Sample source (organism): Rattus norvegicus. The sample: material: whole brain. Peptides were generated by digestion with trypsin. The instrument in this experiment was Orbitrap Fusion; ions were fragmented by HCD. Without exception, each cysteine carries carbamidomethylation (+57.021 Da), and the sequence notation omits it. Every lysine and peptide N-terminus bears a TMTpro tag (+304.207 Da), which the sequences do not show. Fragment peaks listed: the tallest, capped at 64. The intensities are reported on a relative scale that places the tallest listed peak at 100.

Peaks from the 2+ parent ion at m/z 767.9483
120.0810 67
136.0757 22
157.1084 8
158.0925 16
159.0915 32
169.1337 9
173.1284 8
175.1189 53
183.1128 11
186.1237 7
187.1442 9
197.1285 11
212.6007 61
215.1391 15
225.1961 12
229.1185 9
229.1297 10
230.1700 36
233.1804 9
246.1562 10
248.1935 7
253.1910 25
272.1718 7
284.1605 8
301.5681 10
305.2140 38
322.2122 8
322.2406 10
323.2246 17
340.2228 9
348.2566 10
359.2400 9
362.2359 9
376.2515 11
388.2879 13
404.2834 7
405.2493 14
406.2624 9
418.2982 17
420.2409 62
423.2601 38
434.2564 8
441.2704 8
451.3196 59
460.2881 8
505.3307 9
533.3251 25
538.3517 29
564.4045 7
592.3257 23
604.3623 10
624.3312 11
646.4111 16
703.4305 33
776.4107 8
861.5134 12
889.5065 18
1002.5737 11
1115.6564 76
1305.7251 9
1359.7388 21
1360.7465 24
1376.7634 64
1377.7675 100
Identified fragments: 175.1189 is y1 +R; 246.1562 is y2 +A; 359.2400 is y3 +L; 460.2881 is y4 +T; 1002.5737 is y9; 1115.6564 is y10 +L; 420.2409 is b1 +D; 533.3251 is b2 +L; 646.4111 is b3 +L; 703.4305 is b4 +G; 889.5065 is b5 +W; 157.1084 is y1-H2O; 158.0925 is y1-NH3; 229.1297 is y2-NH3; 505.3307 is a2; 861.5134 is a5; 159.0915 is immonium W; 305.2140 is cleaved tag
Ranking: {"DLLGWVSTLAR": "secure, 99%"}
Chemical formula: C64[13C]7H116N16[15N]2O19; Monoisotopic mass: 1533.8840 Da; Precursor error: -1.3 ppm; Backbone bonds with an ion: 9 of 10; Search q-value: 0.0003; From protein: Microtubule-actin cross-linking factor 1 (Macf1, D3ZHV2); Residues the ladder does not order: V6-S7